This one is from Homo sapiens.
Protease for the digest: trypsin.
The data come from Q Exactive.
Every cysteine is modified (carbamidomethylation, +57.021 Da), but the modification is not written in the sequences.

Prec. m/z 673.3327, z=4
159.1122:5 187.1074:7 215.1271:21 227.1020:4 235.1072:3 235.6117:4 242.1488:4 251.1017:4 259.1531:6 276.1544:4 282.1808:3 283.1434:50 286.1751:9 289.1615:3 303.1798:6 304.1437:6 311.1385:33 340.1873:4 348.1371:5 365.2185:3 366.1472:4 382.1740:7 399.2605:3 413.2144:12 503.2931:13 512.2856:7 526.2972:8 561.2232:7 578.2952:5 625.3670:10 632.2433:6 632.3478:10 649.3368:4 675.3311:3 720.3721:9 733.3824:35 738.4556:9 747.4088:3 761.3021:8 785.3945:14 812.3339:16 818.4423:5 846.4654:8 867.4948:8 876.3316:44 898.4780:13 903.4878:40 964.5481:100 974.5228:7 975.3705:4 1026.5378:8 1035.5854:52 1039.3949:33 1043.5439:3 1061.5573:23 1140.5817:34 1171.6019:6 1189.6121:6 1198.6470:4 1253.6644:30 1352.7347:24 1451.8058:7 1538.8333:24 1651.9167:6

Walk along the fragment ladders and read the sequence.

From precursor m/z 673.3327 and charge 4+, the neutral mass comes to 2689.302 Da.

Stepping through the y ions from the C-terminus, beginning from water plus a proton (19.018):
y2 276.1544: +257.1366 = a gap (could be E + K, or R + T, in either order)
y3 413.2144: +137.0600 = H
y4 526.2972: +113.0828 = L/I
y5 625.3670: +99.0698 = V
y6 785.3945: +160.0275 = C(+57.02)
y7 898.4780: +113.0835 = L/I
y8 1026.5378: +128.0598 = Q
y9 1140.5817: +114.0439 = N
y10 1253.6644: +113.0827 = L/I
y11 1352.7347: +99.0703 = V
y12 1451.8058: +99.0711 = V
y13 1538.8333: +87.0275 = S
y14 1651.9167: +113.0834 = L/I
Remainder from the last y ion to MH+: 1038.39 = a gap (residues unknown)

Here is the b series, read from the N-terminus and starting from a proton (1.007):
b2 304.1437: +303.1364 = a gap (could be M(+15.99) + R, in either order)
b4 561.2232: +257.0795 = a gap (could be C(+57.02) + P, in either order)
b6 761.3021: +200.0789 = a gap (could be A + E, in either order)
b7 876.3316: +115.0295 = D
b8 1039.3949: +163.0633 = Y

Putting the steps together: {303.1364}{257.0795}{200.0789}DYLSVVLNQLCVLH{257.1366}. This is not a full sequence. Any L could be I.

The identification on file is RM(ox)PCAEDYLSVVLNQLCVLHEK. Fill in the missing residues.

RM(ox) accounts for the 303.1364 gap (calc. 303.137).
PC(cam) accounts for the 257.0795 gap (calc. 257.083).
AE accounts for the 200.0789 gap (calc. 200.080).
EK accounts for the 257.1366 gap (calc. 257.138).
Calculated mass 2689.303 Da; observed 2689.302 Da.

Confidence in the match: confident
Labelled peaks: 276.1544 = y2; 413.2144 = y3; 526.2972 = y4; 625.3670 = y5; 785.3945 = y6; 898.4780 = y7; 1026.5378 = y8; 1140.5817 = y9; 1253.6644 = y10; 1352.7347 = y11; 1451.8058 = y12; 1538.8333 = y13; 1651.9167 = y14; 304.1437 = b2; 561.2232 = b4; 761.3021 = b6; 876.3316 = b7; 1039.3949 = b8; 812.3339 = b7-CH4SO; 286.1751 = internal-SVV; 399.2605 = internal-LSVV